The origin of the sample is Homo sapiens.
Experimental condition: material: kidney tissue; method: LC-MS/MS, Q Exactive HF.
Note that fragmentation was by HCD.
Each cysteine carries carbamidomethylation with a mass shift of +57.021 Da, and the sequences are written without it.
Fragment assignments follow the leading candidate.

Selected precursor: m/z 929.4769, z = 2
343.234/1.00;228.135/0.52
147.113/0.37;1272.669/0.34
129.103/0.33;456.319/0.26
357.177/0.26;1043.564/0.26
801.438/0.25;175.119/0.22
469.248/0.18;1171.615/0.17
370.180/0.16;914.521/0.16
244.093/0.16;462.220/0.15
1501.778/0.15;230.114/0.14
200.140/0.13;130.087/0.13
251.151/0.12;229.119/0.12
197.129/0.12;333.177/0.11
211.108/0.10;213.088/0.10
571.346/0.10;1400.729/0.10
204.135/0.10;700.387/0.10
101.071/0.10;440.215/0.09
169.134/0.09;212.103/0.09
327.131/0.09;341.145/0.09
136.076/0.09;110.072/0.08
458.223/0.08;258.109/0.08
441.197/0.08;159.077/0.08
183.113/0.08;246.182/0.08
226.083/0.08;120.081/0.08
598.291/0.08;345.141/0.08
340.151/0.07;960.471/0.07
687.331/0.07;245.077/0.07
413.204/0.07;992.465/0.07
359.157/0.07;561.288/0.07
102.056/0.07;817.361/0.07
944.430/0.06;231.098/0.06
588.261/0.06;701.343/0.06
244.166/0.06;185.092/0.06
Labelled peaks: {"y1 +K": 147.11, "y2 +V": 246.18, "y3 +P": 343.23, "y4 +I": 456.32, "y5 +D": 571.35, "y6 +E": 700.39, "y7 +T": 801.44, "y8 +I": 914.52, "y9 +E": 1043.56, "y10 +Q": 1171.62, "y11 +T": 1272.67, "y12 +Q": 1400.73, "y13 +T": 1501.78, "b2 +LN": 228.14, "b3 +E": 357.18, "b4 +T": 458.22, "b6 +QT": 687.33, "b8 +QE": 944.43, "y1-H2O": 129.10, "y1-NH3": 130.09, "b2-NH3": 211.11, "b3-NH3": 340.15, "b4-H2O": 440.22, "b4-NH3": 441.20, "a2": 200.14, "internal PV-CO": 169.13, "internal PV": 197.13, "internal TQ-H2O": 212.10, "internal ET-H2O": 213.09, "internal NE-H2O": 226.08, "internal DI": 229.12, "internal TQ": 230.11, "internal ET": 231.10, "internal NE": 244.09, "internal ED": 245.08, "internal QE": 258.11, "internal NET-H2O": 327.13, "internal ETQ-H2O": 341.15, "internal NET": 345.14, "internal ETQ": 359.16, "immonium Q": 101.07, "immonium E": 102.06}
Hits:
- LNETQTQEITEDIPVK - 99%
Modified residues: none
Elemental formula: C79H132N20O31
Error: +1.3 ppm
Source protein: Isoleucine--tRNA ligase, cytoplasmic (IARS1, P41252)
Organism: Homo sapiens
Order not shown by the fragments: L1-N2